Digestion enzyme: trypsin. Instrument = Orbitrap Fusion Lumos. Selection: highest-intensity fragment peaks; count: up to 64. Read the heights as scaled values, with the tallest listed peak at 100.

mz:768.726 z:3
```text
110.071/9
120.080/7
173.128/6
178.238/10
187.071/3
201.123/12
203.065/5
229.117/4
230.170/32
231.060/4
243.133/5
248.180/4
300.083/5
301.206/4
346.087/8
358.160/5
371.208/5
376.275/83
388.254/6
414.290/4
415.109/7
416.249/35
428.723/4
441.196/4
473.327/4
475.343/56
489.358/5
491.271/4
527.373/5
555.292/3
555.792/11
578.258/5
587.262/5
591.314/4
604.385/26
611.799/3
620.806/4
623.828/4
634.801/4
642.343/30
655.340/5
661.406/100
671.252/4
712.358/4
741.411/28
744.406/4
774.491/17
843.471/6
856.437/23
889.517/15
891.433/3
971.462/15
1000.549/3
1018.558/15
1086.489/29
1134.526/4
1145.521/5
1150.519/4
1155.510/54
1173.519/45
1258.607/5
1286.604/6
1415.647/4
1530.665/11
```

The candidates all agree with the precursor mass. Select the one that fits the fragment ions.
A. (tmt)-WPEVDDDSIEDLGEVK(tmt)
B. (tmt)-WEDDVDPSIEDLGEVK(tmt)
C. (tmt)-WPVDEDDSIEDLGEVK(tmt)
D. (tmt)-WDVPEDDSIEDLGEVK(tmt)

The answer is A, (tmt)-WPEVDDDSIEDLGEVK(tmt).

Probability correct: 99%
Matched peaks: 173.128 internal-SI-CO; 187.071 internal-GE; 201.123 internal-SI; 203.065 internal-DS; 229.117 internal-EV; 230.170 cleaved tag; 231.060 internal-DD; 243.133 internal-IE; 346.087 internal-DDD; 358.160 internal-IED; 376.275 y1+; 388.254 a1+; 416.249 b1+; 441.196 internal-PEVD; 475.343 y2+; 604.385 y3+; 642.343 b3+; 661.406 y4+; 671.252 internal-PEVDDD; 741.411 b4+; 774.491 y5+; 856.437 b5+; 889.517 y6+; 971.462 b6+; 1000.549 y7-H2O+; 1018.558 y7+; 1086.489 b7+; 1145.521 a8+; 1155.510 b8-H2O+; 1173.519 b8+; 1258.607 a9+; 1286.604 b9+; 1415.647 b10+; 1530.665 b11+